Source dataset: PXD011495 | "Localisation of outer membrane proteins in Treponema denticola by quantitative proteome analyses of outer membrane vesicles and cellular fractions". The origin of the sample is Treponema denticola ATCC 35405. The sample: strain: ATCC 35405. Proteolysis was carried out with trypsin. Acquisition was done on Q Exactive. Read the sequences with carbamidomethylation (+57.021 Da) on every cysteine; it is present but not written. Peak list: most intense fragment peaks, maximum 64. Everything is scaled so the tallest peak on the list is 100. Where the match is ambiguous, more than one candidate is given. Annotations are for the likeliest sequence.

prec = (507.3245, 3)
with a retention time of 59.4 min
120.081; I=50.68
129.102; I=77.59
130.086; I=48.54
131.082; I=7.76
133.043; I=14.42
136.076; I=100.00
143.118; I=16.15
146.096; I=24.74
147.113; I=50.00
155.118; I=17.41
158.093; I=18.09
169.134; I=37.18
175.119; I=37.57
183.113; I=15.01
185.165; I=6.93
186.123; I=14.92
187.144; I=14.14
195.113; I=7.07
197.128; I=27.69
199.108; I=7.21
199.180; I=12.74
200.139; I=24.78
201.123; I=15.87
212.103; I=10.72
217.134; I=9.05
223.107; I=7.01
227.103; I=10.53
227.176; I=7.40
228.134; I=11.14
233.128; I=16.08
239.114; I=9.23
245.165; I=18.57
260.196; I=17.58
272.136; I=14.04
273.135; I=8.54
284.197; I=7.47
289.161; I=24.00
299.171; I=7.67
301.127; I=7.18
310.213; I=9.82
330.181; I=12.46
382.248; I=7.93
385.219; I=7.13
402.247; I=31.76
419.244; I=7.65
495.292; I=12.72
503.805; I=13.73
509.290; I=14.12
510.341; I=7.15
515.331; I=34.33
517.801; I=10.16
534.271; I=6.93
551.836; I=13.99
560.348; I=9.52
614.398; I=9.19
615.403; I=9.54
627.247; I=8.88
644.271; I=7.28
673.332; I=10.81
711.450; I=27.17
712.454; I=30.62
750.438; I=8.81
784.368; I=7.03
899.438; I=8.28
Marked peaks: 147.113: y1 +K, 260.196: y2 +L, 187.144: y3++ +L, 155.118: b1 +(+26.02)-K, 382.248: b4 +GLG, 510.341: b5 +K, 517.801: b10++, 129.102: y1-H2O, 130.086: y1-NH3, 195.113: b2-NH3, 183.113: b4-NH3++, 509.290: b10-NH3++
Plausible peptides:
1) (+26.02)-KGLGKPEQGILLLK (confidence 85%)
Mass error: +1.3 ppm | Bond coverage: 7 of 13 | Species: Treponema denticola | Stretches of unproven order: G2-G4, P6-I10